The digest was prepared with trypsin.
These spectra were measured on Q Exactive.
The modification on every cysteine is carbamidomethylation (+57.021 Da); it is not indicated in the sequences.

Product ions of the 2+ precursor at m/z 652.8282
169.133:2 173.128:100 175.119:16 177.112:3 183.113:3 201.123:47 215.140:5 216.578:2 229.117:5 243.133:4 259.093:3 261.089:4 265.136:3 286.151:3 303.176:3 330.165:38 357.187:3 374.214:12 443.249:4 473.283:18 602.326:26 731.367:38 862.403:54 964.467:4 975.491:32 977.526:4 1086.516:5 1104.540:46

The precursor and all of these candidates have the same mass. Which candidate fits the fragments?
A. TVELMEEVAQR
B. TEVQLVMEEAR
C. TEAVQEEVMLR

(A)
Counting the matched b and y ions gives 12 for A, 3 for B and 1 for C.

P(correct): 0.99
Ion assignments: 173.128 -> a2; 862.403 -> y7; 201.123 -> b2; 1104.540 -> y9; 330.165 -> b3; 731.367 -> y6; 975.491 -> y8; 602.326 -> y5; 473.283 -> y4; 175.119 -> y1; 374.214 -> y3; 229.117 -> int(VE); 1086.516 -> y9-H2O; 215.140 -> int(EL-CO); 243.133 -> int(EL); 443.249 -> b4; 261.089 -> int(ME); 357.187 -> y3-NH3; 303.176 -> y2; 259.093 -> int(EE); 183.113 -> b2-H2O; 286.151 -> y2-NH3